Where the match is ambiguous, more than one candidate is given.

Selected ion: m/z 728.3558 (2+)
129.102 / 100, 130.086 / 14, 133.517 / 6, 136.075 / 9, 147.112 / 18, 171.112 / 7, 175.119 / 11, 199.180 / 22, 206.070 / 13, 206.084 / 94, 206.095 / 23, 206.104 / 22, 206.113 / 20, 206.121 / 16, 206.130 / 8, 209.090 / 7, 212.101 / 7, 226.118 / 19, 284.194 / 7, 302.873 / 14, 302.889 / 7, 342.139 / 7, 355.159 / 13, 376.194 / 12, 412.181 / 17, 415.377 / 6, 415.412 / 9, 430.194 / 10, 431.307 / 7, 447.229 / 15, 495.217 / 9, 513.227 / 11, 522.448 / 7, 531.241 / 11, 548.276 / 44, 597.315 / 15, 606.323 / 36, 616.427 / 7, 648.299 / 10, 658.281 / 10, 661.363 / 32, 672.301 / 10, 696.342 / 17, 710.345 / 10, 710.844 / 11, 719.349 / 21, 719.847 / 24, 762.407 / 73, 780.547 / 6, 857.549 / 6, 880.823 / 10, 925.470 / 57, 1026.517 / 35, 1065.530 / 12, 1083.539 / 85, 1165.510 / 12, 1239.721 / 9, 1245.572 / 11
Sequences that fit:
1) EDKGTYTITASNR - 0.99
Modified residues: none
Formula: C60H98N18O24
Precursor mass error: -2.1 ppm
Intensity explained: 48%
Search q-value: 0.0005
Ion assignments: y1 +R 175.119, y3 +SN 376.194, y4 +A 447.229, y5 +T 548.276, y6 +I 661.363, y7 +T 762.407, y8 +Y 925.470, y9 +T 1026.517, y10 +G 1083.539, y11(2+) +K 606.323, b4 430.194, b5 +T 531.241, y10-H2O 1065.530, y11-H2O(2+) 597.315, b3-H2O 355.159, b4-H2O 412.181, b5-H2O 513.227, prec-H2O(2+) 719.349, prec-NH3(2+) 719.847, Imm-Y 136.075

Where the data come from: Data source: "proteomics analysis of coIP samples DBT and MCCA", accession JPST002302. Sample origin: Mus musculus. Recorded for this sample: genotype: wild type; treatment: anti-MCCA antibody pull-down. Protease: trypsin. The measurements used Q Exactive as the mass spectrometer and HCD for fragmentation.